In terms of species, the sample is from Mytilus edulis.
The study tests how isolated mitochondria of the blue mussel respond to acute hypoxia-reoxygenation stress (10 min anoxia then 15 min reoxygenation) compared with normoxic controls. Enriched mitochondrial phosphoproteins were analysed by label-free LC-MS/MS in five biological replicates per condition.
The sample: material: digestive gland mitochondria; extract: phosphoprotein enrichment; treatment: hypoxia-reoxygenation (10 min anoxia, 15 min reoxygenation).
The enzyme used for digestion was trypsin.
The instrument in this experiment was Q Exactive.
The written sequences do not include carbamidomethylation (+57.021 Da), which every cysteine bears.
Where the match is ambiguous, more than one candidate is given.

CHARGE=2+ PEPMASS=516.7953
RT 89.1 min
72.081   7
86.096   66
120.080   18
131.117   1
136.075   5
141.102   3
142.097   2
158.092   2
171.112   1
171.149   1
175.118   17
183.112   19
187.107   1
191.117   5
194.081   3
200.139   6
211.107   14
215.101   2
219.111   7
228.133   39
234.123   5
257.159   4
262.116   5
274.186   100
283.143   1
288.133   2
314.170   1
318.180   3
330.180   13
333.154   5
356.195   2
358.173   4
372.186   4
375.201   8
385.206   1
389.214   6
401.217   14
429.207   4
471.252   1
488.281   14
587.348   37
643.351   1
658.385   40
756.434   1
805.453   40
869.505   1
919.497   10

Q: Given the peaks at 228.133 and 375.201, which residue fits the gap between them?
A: Peak-to-peak difference 147.068; matches phenylalanine (F), residue mass 147.068.

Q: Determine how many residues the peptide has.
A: The peptide is 9 residues long.

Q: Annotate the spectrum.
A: 175.118 (y1 +R) | 274.186 (y2 +V) | 389.214 (y3 +D) | 488.281 (y4 +V) | 587.348 (y5 +V) | 658.385 (y6 +A) | 805.453 (y7 +F) | 919.497 (y8 +N) | 228.133 (b2 +LN) | 375.201 (b3 +F) | 158.092 (y1-NH3) | 257.159 (y2-NH3) | 372.186 (y3-NH3) | 471.252 (y4-NH3) | 211.107 (b2-NH3) | 358.173 (b3-NH3) | 429.207 (b4-NH3) | 200.139 (a2) | 171.112 (internal-AV) | 187.107 (internal-VD-CO) | 191.117 (internal-FA-CO) | 215.101 (internal-VD) | 219.111 (internal-FA) | 234.123 (internal-NF-CO) | 262.116 (internal-NF) | 314.170 (internal-VVD) | 318.180 (internal-FAV) | 333.154 (internal-NFA) | 385.206 (internal-AVVD) | 72.081 (imm. V) | 86.096 (imm. L/I) | 120.080 (imm. F)

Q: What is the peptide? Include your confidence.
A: LNFAVVDVR (near certain, 99%)

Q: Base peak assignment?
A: For m/z 274.186, the assignment is y2: the last 2 residues (VR), charge 1+.